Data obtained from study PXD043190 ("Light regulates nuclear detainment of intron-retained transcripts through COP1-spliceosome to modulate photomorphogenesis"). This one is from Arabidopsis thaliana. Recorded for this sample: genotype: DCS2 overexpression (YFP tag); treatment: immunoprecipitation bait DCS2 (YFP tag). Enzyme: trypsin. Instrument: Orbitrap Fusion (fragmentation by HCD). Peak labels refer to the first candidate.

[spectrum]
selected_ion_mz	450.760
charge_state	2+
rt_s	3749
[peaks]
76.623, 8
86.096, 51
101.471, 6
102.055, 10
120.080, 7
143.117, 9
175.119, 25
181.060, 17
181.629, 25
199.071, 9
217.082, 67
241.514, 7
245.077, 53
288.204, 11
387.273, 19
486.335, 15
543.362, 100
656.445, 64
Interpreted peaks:
mz,ion
175.119,y1+
288.204,y2+
387.273,y3+
543.362,y5+
656.445,y6+
245.077,b2+
217.082,a2+
86.096,imm L/I
102.055,imm E
Potential peptides:
#1 DELGVVLR, high
Mods: none | Elemental formula: C39H69N11O13 | Theoretical neutral mass: 899.5076 Da | Backbone bonds with an ion: 5 of 7 | Order not shown by the fragments: D1-E2, G4-V5